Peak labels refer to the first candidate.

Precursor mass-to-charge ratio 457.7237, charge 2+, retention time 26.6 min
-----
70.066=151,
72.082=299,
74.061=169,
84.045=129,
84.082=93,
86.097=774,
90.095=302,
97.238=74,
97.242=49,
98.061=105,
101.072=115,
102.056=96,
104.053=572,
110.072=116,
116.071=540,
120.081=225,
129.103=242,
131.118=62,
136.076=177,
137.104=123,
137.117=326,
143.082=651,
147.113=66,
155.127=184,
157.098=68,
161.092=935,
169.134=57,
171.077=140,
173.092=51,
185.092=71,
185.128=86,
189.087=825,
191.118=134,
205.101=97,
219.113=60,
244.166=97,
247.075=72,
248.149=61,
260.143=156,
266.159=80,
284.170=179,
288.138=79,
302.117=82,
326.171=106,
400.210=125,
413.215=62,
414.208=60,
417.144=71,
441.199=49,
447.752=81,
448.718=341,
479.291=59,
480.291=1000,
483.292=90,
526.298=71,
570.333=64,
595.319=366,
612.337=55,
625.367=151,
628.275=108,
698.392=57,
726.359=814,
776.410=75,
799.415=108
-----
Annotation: P immonium (70.066) | V immonium (72.082) | T immonium (74.061) | E-18 immonium (84.045) | E immonium (102.056) | M immonium (104.053) | y1-18 (137.117) | y1 (155.127) | a2 (161.092) | b2-18 (171.077) | b2 (189.087) | internal MD (247.075) | y2-18 (266.159) | y2 (284.170) | b3-18 (302.117) | internal PVE (326.171) | y7^2 (414.208) | b4-18 (417.144) | internal DPVE (441.199) | prec-18^2 (448.718) | y4 (480.291) | y5 (595.319) | y6 (726.359)
Matches:
1) STMDPVEK[Label:13C(6)15N(2)] (99%)
Modifications: a heavy SILAC label on K8 | Formula: C31[13C]6H63N7[15N]2O15S | Mass error: +2.4 ppm | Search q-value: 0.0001 | From protein: Heat shock 70 kDa protein cognate 4 (Hsc70-4, P11147) | Precursor neutral mass: 913.433 Da

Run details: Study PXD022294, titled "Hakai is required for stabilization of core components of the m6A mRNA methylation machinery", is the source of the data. The sample analysed here came from Drosophila melanogaster. The protease used was trypsin. Instrument: Q Exactive Plus (fragmentation by HCD).